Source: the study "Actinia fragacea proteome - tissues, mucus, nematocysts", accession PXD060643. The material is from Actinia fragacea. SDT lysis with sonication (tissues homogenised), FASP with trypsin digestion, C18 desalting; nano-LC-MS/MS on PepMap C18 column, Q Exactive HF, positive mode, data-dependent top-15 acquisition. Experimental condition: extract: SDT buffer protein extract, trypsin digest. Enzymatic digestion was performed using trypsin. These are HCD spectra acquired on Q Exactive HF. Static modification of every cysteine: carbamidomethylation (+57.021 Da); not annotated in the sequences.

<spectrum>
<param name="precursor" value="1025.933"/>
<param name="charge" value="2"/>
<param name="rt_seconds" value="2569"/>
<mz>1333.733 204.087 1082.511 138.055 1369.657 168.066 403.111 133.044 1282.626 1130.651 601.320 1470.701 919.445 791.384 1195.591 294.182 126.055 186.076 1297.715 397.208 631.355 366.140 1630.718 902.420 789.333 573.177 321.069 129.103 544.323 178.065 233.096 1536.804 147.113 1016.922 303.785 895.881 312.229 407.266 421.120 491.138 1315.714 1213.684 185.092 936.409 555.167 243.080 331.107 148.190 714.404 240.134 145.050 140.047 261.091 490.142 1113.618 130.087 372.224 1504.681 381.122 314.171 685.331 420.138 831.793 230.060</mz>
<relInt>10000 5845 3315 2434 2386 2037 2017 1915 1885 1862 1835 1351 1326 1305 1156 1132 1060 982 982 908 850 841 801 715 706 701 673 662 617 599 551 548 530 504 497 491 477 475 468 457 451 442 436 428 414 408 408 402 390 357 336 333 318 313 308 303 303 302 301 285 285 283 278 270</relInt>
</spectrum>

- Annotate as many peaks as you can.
  147.113 y1, 294.182 y2, 407.266 y3, 544.323 y4, 631.355 y5, 791.384 y6, 919.445 y7, 1082.511 y8, 1195.591 y9, 1282.626 y10, 1369.657 y11, 685.331 y11++, 1470.701 y12, 1630.718 y13, 895.881 y14++, 261.091 b2, 421.120 b3, 129.103 y1-H2O, 130.087 y1-NH3, 902.420 y7-NH3, 243.080 b2-H2O, 403.111 b3-H2O, 233.096 a2, 1016.922 parent-H2O++, 133.044 imm C(cam)

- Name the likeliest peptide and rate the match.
  #1 EMCCTSSIYQCSHLFK: secure

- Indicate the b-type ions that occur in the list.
  b2 and b3.

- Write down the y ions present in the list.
  y1, y2, y3, y4, y5, y6, y7, y8, y9, y10, y11, y12, y13 and y14.

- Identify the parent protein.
  Aspartyl aminopeptidase (LOC116295452, A0A6P8HRV8, Actinia tenebrosa), residues 448 to 463.